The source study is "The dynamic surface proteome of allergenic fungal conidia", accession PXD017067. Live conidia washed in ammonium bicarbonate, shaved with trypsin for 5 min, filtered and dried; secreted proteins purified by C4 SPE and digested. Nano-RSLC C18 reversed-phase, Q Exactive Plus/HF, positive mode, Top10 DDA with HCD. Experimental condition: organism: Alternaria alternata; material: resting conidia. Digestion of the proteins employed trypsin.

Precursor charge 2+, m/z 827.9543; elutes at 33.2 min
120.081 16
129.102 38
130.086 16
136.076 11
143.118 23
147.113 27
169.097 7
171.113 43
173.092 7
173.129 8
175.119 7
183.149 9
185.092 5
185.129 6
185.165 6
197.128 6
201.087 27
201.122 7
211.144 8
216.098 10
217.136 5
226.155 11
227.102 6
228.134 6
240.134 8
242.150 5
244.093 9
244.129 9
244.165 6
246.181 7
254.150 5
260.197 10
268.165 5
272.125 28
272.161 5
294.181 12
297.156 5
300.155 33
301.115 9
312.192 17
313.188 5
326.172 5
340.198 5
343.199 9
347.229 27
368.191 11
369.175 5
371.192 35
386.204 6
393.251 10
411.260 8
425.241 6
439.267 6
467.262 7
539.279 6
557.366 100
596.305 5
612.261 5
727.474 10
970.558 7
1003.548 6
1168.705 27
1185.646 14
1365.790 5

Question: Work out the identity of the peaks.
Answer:
mz,ion
147.11,y1
246.18,y2
347.23,y3
557.37,y5
727.47,y7
970.56,y9
1185.65,y11
171.11,b2
300.16,b3
371.19,b4
129.10,y1-H2O
130.09,y1-NH3
539.28,b6-H2O
143.12,a2
272.16,a3
343.20,a4
173.09,int. AE-CO
173.13,int. TV-CO
183.15,int. IP-CO
201.09,int. AE
201.12,int. TV
211.14,int. IP
216.10,int. SQ
244.09,int. NE
268.17,int. GIP
272.13,int. AEA
294.18,int. PIT-H2O
301.12,int. NEG
312.19,int. PIT
386.20,int. AVSQ
411.26,int. PITV

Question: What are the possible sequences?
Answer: VAEAVSQNEGIPITVK (prob. 99%)